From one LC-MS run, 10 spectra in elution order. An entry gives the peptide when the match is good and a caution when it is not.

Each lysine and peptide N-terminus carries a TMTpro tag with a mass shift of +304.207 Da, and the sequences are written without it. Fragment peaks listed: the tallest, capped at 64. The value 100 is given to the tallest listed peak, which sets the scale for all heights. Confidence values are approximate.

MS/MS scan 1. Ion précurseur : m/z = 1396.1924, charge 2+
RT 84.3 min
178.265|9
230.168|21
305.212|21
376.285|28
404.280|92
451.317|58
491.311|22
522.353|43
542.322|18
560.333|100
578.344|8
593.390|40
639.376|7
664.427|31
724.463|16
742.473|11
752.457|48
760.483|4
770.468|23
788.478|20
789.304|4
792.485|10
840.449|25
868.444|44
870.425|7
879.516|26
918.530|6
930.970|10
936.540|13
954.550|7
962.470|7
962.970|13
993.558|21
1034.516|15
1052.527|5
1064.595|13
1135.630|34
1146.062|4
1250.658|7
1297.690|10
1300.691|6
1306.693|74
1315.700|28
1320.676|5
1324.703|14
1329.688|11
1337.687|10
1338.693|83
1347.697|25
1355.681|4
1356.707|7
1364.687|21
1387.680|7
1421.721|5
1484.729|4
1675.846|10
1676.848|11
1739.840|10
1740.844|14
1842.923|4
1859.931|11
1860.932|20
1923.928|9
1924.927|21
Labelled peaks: 305.212 -> intact tag; 376.285 -> a1; 404.280 -> b1; 451.317 -> y1; 491.311 -> b2; 522.353 -> y2; 560.333 -> b3-H3PO4; 593.390 -> y3; 664.427 -> y4; 770.468 -> b5-H3PO4; 792.485 -> y5; 840.449 -> a5; 868.444 -> b5; 870.425 -> y15++; 879.516 -> y6; 954.550 -> b7-H3PO4; 962.470 -> y17++; 962.970 -> y17++ isotope; 993.558 -> y7; 1034.516 -> b7-H2O; 1052.527 -> b7; 1064.595 -> y8; 1135.630 -> y9; 1250.658 -> y10; 1337.687 -> y11; 1356.707 -> b11-H3PO4; 1387.680 -> p-NH3++; 1484.729 -> y12; 1675.846 -> y15-CH4SO; 1676.848 -> y15-CH4SO isotope; 1739.840 -> y15; 1740.844 -> y15 isotope; 1859.931 -> y17-CH4SO; 1860.932 -> y17-CH4SO isotope; 1923.928 -> y17; 1924.927 -> y17 isotope
Putative peptide: VSS(ph)PLPSPSAM(ox)SDAANSQAAAK
Est. probability: 85%
Lower-ranked matches: none close
Theoretical neutral mass: 2790.3756 Da | Precursor mass error: -1.9 ppm | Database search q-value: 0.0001

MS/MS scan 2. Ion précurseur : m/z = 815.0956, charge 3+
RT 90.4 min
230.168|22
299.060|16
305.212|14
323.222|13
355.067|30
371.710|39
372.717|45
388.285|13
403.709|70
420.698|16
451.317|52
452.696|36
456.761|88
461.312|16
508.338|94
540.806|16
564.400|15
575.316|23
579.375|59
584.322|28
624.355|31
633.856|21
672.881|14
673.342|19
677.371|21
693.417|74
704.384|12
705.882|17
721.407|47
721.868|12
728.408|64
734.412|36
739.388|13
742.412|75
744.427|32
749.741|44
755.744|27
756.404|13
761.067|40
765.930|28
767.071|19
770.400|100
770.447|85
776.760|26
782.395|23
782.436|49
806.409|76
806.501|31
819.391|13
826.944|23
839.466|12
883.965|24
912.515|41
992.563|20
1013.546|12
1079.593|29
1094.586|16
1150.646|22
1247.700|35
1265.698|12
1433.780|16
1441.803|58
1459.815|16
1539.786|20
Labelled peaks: 305.212 -> intact tag; 372.717 -> b4++; 451.317 -> y1; 456.761 -> b6-H3PO4++; 461.312 -> b1; 508.338 -> y2; 540.806 -> b8-H3PO4++; 579.375 -> y3; 584.322 -> b9-H3PO4++; 633.856 -> b10-H3PO4++; 677.371 -> b11-H3PO4++; 693.417 -> y4; 705.882 -> b12-H3PO4++; 744.427 -> b4; 770.400 -> b13-H3PO4++; 782.436 -> p-H3PO4+++; 806.501 -> y5; 819.391 -> b13++; 826.944 -> b14-H3PO4++; 883.965 -> b15-H3PO4++; 912.515 -> b6-H3PO4; 992.563 -> y7; 1079.593 -> y8; 1265.698 -> y10; 1433.780 -> y12; 1539.786 -> b13-H3PO4
Putative peptide: RPADVS(ph)PASVSGELNAGK
Est. probability: 98%
Lower-ranked matches: none close
Theoretical neutral mass: 2442.2765 Da | Precursor mass error: -4.7 ppm | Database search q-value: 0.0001

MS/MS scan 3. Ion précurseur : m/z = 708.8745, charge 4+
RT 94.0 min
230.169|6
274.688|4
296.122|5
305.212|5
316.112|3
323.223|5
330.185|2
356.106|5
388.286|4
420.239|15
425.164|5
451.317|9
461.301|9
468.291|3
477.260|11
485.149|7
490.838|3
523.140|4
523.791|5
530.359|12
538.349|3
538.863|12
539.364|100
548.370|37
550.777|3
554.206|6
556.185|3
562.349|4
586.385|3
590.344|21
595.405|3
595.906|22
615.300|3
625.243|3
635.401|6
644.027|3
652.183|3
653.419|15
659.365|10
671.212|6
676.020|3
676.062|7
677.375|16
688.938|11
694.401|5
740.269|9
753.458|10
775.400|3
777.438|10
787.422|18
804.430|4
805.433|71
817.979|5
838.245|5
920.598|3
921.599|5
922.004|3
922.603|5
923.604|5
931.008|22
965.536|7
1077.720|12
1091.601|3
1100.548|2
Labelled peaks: 274.688 -> y2++; 305.212 -> intact tag; 316.112 -> EAD internal; 420.239 -> b1; 451.317 -> y1; 477.260 -> b2; 490.838 -> y3++; 530.359 -> y2-H2O; 539.364 -> y4++; 548.370 -> y2; 562.349 -> a3; 590.344 -> b3; 595.906 -> y5++; 653.419 -> y6++; 659.365 -> b4-H3PO4; 688.938 -> y7++; 753.458 -> y8++; 787.422 -> b5-H3PO4; 817.979 -> y9++; 965.536 -> y12-H2O++; 1077.720 -> y4; 1100.548 -> b8-H3PO4
Putative peptide: N(deam)GLS(ph)QPSEEEADIPKPK
Est. probability: 90%
Lower-ranked matches: none close
Theoretical neutral mass: 2831.4776 Da | Precursor mass error: -3.1 ppm

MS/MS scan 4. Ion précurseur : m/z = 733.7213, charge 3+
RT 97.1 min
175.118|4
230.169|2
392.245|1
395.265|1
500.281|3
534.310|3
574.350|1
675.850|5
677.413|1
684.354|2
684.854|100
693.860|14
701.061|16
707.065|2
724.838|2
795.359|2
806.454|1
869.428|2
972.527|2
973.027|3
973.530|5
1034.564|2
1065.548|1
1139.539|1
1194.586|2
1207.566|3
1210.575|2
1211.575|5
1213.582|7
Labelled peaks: 175.118 -> y1; 395.265 -> y4-H3PO4++; 534.310 -> y6-H3PO4++; 677.413 -> b4; 701.061 -> p-H3PO4+++; 806.454 -> b5; 1034.564 -> b7
Putative peptide: TTAVEIDYDS(ph)LKR
Est. probability: 85%
Lower-ranked matches: none close
Theoretical neutral mass: 2198.1481 Da | Precursor mass error: -2.7 ppm | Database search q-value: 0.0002

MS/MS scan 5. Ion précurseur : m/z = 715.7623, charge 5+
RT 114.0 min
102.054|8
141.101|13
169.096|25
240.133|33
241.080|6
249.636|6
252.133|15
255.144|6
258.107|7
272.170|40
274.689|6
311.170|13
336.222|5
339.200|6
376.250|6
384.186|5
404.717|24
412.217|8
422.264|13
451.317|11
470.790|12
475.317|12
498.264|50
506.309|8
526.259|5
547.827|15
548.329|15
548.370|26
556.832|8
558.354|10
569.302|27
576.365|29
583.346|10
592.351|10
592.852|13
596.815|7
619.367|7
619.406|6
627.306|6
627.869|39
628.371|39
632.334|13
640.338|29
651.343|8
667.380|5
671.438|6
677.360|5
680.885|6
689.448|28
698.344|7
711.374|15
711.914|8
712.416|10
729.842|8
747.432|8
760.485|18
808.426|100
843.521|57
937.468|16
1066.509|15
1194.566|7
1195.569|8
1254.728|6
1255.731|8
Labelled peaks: 102.054 -> imm. E; 141.101 -> PA-CO internal; 169.096 -> PA internal; 240.133 -> AAP internal; 249.636 -> y4++; 255.144 -> y2-NH3; 258.107 -> QE internal; 272.170 -> y2; 311.170 -> AAPA internal; 339.200 -> PAAV internal; 376.250 -> b1; 384.186 -> y3-NH3; 404.717 -> y8++; 412.217 -> PATAA internal; 475.317 -> b2; 498.264 -> y4; 548.370 -> a3; 558.354 -> b3-H2O; 569.302 -> y5; 576.365 -> b3; 640.338 -> y6; 671.438 -> b4-H2O; 689.448 -> b4; 711.374 -> y7; 760.485 -> b5; 808.426 -> y8; 843.521 -> b6-H3PO4; 937.468 -> y9; 1066.509 -> y10; 1194.566 -> y11; 1195.569 -> y11 isotope; 1254.728 -> b11-H3PO4; 1255.731 -> b11-H3PO4 isotope
Putative peptide: AVTIAT(ph)PATAAPAAVSAATTTSAQEEPAAAPEPR
Est. probability: 90%
Lower-ranked matches: none close
Theoretical neutral mass: 3573.7888 Da | Precursor mass error: -3.8 ppm | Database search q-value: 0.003

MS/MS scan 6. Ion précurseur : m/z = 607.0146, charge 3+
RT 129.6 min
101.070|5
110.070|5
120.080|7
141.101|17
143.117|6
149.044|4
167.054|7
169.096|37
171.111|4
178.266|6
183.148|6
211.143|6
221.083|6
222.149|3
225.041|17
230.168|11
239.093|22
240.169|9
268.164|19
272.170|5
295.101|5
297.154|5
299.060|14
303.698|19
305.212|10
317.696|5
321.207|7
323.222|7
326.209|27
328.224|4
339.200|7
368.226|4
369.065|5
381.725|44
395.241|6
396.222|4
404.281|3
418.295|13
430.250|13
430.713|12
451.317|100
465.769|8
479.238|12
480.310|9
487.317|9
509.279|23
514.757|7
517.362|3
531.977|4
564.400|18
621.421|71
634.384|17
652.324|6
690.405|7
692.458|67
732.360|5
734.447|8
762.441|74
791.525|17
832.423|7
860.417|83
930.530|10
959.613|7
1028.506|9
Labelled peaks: 101.070 -> imm. Q; 120.080 -> imm. F; 141.101 -> PA-CO internal; 143.117 -> AV-CO internal; 169.096 -> PA internal; 171.111 -> AV internal; 268.164 -> PAV internal; 297.154 -> QPA internal; 305.212 -> intact tag; 339.200 -> PAVA internal; 396.222 -> QPAV internal; 418.295 -> b1; 451.317 -> y1; 480.310 -> y7++; 487.317 -> b2-H3PO4; 564.400 -> y2; 621.421 -> y3; 634.384 -> b3-H3PO4; 692.458 -> y4; 732.360 -> b3; 762.441 -> b4-H3PO4; 791.525 -> y5; 832.423 -> a4; 860.417 -> b4; 930.530 -> b6-H3PO4; 959.613 -> y7; 1028.506 -> b6
Putative peptide: IS(ph)FQPAVAGIK
Est. probability: 98%
Lower-ranked matches: none close
Theoretical neutral mass: 1818.0302 Da | Precursor mass error: -4.5 ppm | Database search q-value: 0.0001

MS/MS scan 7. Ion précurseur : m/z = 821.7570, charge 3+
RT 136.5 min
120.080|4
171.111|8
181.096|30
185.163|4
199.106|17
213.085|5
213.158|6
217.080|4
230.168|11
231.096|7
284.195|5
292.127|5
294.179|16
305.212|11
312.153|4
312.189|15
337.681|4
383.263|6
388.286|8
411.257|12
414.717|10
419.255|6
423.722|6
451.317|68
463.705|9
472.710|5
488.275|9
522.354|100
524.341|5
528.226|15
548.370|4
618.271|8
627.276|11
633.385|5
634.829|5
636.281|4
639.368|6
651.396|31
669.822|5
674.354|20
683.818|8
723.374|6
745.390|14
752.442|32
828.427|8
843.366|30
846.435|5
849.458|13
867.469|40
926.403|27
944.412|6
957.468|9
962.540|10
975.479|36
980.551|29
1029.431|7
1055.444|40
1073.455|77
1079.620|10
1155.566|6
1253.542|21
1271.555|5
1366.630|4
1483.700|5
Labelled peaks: 171.111 -> PT-CO internal; 181.096 -> PT-H2O internal; 185.163 -> LV-CO internal; 199.106 -> PT internal; 213.085 -> TE-H2O internal; 213.158 -> LV internal; 217.080 -> DT internal; 231.096 -> TE internal; 294.179 -> PTL-H2O internal; 305.212 -> intact tag; 312.189 -> PTL internal; 411.257 -> PTLV internal; 419.255 -> b1; 451.317 -> y1; 488.275 -> b2-H3PO4; 522.354 -> y2; 524.341 -> PTLVL internal; 633.385 -> y3-H2O; 639.368 -> PTLVLD internal; 651.396 -> y3; 674.354 -> b3-H3PO4; 745.390 -> b4-H3PO4; 752.442 -> y4; 843.366 -> b4; 846.435 -> b5-H3PO4; 849.458 -> y5-H2O; 867.469 -> y5; 926.403 -> b5-H2O; 944.412 -> b5; 962.540 -> y6-H2O; 975.479 -> b6-H3PO4; 980.551 -> y6; 1055.444 -> b6-H2O; 1073.455 -> b6; 1079.620 -> y7; 1253.542 -> b8-H2O; 1271.555 -> b8; 1366.630 -> b9-H2O; 1483.700 -> b10
Putative peptide: NS(ph)WATEPTLVLDTEAK
Est. probability: 98%
Lower-ranked matches: none close
Theoretical neutral mass: 2462.2591 Da | Precursor mass error: -4.0 ppm | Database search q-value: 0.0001

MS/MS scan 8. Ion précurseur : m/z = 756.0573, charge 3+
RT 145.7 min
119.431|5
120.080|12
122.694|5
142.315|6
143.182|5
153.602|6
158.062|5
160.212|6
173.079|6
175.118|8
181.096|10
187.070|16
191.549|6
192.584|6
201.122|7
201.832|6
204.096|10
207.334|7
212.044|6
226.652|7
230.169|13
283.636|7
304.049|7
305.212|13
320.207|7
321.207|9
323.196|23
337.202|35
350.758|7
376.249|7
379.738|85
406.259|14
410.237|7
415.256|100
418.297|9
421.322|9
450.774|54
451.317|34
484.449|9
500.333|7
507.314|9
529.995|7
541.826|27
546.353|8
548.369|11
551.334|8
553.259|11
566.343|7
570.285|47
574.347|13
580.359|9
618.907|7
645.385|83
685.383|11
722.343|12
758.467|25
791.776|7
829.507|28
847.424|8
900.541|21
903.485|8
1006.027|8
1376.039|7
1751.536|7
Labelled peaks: 187.070 -> y2-NH3; 204.096 -> y2; 305.212 -> intact tag; 406.259 -> b1; 546.353 -> a3; 553.259 -> y6-NH3; 570.285 -> y6; 574.347 -> b3; 645.385 -> b4; 758.467 -> b5; 829.507 -> b6; 900.541 -> b7
Putative peptide: TPAALAALS(ph)LTGSGTPPTAAN
Est. probability: 80%
Lower-ranked matches: none close

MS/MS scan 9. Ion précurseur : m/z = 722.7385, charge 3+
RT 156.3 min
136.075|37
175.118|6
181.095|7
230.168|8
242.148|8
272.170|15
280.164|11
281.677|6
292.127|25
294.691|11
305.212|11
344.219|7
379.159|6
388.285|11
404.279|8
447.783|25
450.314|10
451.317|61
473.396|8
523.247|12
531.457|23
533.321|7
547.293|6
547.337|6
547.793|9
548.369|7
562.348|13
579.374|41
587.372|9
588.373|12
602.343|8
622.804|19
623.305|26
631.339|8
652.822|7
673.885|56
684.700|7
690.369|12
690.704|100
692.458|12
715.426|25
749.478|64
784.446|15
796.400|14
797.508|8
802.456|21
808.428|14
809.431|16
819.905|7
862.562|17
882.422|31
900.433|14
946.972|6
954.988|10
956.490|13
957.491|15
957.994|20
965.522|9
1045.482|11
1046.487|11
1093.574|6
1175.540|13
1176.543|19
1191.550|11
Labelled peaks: 136.075 -> imm. Y; 281.677 -> y2-NH3++; 305.212 -> intact tag; 379.159 -> SYQ internal; 404.279 -> b1; 451.317 -> y1; 533.321 -> b2; 562.348 -> y2-NH3; 579.374 -> y2; 602.343 -> b3-H3PO4; 692.458 -> y3; 715.426 -> b4-H3PO4; 749.478 -> y4; 802.456 -> b5-H3PO4; 862.562 -> y5; 882.422 -> b5-H2O; 900.433 -> b5; 965.522 -> b6-H3PO4; 1045.482 -> b6-H2O; 1046.487 -> b6-H2O isotope; 1093.574 -> b7-H3PO4; 1191.550 -> b7
Putative peptide: VES(ph)LSYQLLGLQK
Est. probability: 98%
Lower-ranked matches: none close
Theoretical neutral mass: 2165.1994 Da | Precursor mass error: -2.7 ppm | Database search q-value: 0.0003

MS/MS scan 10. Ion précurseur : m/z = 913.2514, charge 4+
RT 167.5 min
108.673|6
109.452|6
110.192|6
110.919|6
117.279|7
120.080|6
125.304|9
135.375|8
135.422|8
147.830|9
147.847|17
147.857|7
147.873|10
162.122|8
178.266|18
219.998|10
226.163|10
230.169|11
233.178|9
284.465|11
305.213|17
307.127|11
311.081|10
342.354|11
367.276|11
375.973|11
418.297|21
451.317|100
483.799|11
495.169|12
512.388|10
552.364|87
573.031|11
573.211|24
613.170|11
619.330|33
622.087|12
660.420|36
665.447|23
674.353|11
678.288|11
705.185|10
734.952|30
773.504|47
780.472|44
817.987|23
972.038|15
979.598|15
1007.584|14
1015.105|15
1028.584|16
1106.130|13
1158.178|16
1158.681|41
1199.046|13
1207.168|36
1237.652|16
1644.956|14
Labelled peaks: 226.163 -> y1++; 305.213 -> intact tag; 418.297 -> b1; 451.317 -> y1; 552.364 -> y2; 573.211 -> PSGSED internal; 619.330 -> y9++; 660.420 -> b3; 665.447 -> y3; 674.353 -> y10-H2O++; 734.952 -> b10++; 773.504 -> b4; 780.472 -> y4; 817.987 -> b12-H3PO4++; 972.038 -> b14++; 979.598 -> b15-H3PO4++; 1028.584 -> b15++; 1158.178 -> b19-H3PO4++; 1158.681 -> b19-H3PO4++ isotope; 1207.168 -> b19++; 1237.652 -> y9
Putative peptide: LELLPDTLLRPS(ph)PLLATGQPSGSEDLTK
Est. probability: 80%
Lower-ranked matches: LELLPDT(ph)LLRPSPLLATGQPSGSEDLTK, probability 5%
Too few site-determining ions to place the modification firmly.

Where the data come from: TMT-labelled peptides enriched for phosphopeptides (pS/pT/pY), fractionated, analysed by LC-MS with a 180 min gradient. Sample details: fraction: 7. Proteins were proteolysed with trypsin. Precursors were fragmented using HCD.